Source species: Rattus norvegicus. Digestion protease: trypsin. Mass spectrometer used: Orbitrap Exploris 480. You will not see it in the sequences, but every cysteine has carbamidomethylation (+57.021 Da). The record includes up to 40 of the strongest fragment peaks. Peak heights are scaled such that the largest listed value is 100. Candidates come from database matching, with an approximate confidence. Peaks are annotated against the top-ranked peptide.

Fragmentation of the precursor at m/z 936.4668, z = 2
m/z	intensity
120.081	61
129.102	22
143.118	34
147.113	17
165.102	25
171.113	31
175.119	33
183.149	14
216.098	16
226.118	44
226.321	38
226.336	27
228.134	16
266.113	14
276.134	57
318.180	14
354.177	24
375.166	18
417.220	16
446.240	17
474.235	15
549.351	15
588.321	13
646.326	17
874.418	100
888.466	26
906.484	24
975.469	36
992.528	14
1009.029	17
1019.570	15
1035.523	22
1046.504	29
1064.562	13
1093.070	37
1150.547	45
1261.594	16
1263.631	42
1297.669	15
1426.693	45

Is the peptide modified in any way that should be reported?
No modifications to list.

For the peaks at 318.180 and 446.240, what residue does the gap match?
The peaks are 128.060 apart, matching glutamine (Q) with residue mass 128.059.

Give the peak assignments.
120.081: Imm-F | 1150.547: y9+ | 1426.693: y11+ | 1263.631: y10+ | 143.118: a2+ | 171.113: b2+ | 888.466: y7-H2O+ | 906.484: y7+ | 1035.523: y8+ | 129.102: y1-H2O+ | 147.113: y1+ | 446.240: b4+ | 549.351: y4+ | 318.180: b3+

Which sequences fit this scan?
  AVFQYIDENQDRFVK (0.99)

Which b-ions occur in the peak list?
b2, b3 and b4.

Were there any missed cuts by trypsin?
Total missed: 1 (after R12).